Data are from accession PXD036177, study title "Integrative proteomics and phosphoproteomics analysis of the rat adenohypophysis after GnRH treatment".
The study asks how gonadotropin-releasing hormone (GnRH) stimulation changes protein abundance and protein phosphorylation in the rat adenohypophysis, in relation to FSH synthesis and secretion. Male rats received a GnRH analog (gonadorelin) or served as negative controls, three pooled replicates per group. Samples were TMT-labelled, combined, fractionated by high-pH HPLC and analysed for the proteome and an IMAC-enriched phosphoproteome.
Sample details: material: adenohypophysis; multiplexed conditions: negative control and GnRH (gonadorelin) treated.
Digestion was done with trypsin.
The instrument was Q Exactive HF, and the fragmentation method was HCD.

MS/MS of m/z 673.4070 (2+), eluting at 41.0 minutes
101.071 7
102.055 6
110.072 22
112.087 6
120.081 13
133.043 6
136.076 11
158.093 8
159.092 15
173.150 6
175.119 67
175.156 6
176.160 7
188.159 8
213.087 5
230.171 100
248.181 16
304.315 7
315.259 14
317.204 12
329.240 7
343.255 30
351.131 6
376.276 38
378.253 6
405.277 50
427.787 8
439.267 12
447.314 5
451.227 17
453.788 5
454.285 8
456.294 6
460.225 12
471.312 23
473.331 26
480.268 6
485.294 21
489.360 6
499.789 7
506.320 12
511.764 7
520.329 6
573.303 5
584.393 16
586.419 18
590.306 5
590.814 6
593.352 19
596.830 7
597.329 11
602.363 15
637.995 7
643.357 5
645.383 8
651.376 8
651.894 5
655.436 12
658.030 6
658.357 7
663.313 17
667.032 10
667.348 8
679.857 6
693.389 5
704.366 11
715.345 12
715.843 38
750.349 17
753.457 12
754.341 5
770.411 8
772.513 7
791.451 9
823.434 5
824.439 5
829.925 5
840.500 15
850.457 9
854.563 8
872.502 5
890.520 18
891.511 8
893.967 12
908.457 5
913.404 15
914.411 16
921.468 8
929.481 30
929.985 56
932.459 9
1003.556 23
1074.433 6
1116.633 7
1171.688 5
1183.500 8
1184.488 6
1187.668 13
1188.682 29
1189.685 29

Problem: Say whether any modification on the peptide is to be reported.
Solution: Yes. Mods: a TMT 6/10/11-plex tag on the N-terminus.

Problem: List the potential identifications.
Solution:
1. (+229.16)-LYSPTVPLAR, probability 99%

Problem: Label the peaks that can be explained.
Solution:
230.171: tag ion
175.119: y1
343.255: b1
1003.556: y9
593.352: b3
890.520: b6
840.500: y8
315.259: a1
439.267: y4-NH3
506.320: b2
753.457: y7
136.076: immonium Y
791.451: b5
158.093: y1-NH3
112.087: immonium R-NH3
456.294: y4
1171.688: b9
872.502: b6-H2O

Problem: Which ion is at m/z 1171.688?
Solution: That's b9 at m/z 1171.688, in other words the first 9 residues (LYSPTVPLA), charge 1+.

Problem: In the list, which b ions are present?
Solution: b1, b2, b3, b5, b6 and b9.

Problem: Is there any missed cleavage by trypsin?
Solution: No missed cleavages.

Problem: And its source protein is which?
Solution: Ribosomal oxygenase 2 (Riox2, Q8CFC1), residues 198 to 207 (other genes whose proteins hold it: 2).